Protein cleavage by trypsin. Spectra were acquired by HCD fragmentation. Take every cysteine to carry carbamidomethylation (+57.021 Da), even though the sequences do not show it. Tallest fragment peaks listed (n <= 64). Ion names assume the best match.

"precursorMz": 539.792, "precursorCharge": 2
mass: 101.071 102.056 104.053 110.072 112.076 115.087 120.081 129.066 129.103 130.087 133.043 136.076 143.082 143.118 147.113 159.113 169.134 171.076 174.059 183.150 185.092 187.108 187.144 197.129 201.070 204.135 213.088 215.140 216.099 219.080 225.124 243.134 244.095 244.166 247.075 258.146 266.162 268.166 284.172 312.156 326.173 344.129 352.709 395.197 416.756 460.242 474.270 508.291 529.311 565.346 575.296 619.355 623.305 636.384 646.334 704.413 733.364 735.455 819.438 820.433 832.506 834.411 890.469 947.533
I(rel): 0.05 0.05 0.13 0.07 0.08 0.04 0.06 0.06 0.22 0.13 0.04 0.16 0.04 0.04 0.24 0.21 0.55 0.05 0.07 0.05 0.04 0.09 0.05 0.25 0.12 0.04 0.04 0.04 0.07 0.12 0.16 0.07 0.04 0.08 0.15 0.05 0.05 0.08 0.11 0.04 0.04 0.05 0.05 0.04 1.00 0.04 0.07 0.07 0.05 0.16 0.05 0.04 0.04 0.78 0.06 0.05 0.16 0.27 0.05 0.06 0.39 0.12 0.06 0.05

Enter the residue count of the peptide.
Residue count: 9.

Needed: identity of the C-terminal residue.
K (lysine).

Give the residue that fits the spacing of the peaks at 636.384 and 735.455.
The residue mass of valine (V) is 99.068, which matches the gap of 99.071.

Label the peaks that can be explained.
y_1 +K (147.113), y_4 +YRV (565.346), y_5 +A (636.384), y_6 +V (735.455), y_7 +P (832.506), y_7^2 (416.756), y_8 +D (947.533), y_8^2 (474.270), b_2 +MD (247.075), b_3 +P (344.129), y_1-H2O (129.103), y_1-NH3 (130.087), y_5-NH3 (619.355), a_2 (219.080), internal-PV-CO (169.134), internal-DP-CO (185.092), internal-PV (197.129), internal-DP (213.088), internal-PVA (268.166), internal-DPV (312.156), imm. M (104.053), imm. Y (136.076)

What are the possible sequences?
{"MDPVAYRVK": "99%"}

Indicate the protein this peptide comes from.
Glutamine--tRNA ligase (QARS1, P47897), residues 413 to 421.

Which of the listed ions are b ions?
b2 and b3.

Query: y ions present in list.
y1, y4, y5, y6, y7 and y8.

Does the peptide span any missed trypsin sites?
1, located after R7.